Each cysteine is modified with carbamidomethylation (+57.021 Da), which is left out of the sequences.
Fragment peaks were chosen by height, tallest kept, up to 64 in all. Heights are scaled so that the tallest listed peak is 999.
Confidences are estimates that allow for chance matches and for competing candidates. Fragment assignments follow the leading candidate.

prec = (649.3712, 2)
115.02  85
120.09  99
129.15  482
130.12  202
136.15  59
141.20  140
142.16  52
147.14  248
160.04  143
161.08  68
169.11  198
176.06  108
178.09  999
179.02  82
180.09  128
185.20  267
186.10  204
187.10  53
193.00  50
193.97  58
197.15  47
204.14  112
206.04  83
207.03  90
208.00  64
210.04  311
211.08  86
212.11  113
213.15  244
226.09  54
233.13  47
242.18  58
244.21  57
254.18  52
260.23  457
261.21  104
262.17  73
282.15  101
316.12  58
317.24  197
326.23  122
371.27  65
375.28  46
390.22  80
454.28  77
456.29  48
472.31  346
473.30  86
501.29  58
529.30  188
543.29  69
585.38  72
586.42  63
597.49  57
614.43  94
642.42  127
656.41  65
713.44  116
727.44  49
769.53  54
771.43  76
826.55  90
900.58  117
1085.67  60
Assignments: none made
Proposed sequence: unknown
Precursor neutral mass: 1296.728 Da

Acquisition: The peptides result from digestion with trypsin. Fragmentation: HCD. Fragments were measured at unit resolution, so match them within 0.5 m/z.